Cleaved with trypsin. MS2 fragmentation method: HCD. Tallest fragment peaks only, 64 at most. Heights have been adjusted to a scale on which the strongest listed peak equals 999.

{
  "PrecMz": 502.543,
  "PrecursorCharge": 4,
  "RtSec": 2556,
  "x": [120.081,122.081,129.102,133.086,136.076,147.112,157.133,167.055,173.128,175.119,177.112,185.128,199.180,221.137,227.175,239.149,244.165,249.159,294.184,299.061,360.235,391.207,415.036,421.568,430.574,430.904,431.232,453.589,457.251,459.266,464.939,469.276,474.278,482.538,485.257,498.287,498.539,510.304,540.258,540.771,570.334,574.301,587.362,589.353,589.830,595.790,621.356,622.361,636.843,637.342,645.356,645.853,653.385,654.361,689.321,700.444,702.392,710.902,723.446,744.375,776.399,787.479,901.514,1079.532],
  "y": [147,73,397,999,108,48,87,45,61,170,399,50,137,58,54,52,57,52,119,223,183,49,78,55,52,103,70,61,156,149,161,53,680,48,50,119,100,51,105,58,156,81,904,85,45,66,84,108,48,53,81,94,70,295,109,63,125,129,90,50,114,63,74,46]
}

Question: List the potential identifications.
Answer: KQM[Oxidation]AVKKYLNSILNGKR
Probability correct: 0.99
Competing matches: none found

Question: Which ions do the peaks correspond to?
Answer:
y1 175.119
y3 360.235
y4 474.278
y5 587.362
y5^2+ 294.184
y6 700.444
y7 787.479
y8 901.514
y11^2+ 653.385
b5 574.301
b6 702.392
b11^2+ 654.361
b12^2+ 710.902
y4-NH3 457.251
y5-NH3 570.334
b2-H2O 239.149
b2-H2O^2+ 120.081
b5-CH4SO 510.304
b11-H2O^2+ 645.356
b11-NH3^2+ 645.853
p-NH3^4+ 498.287
IL-CO internal 199.180
IL internal 227.175
immonium Y 136.076
p-NH3^4+ M+1 498.539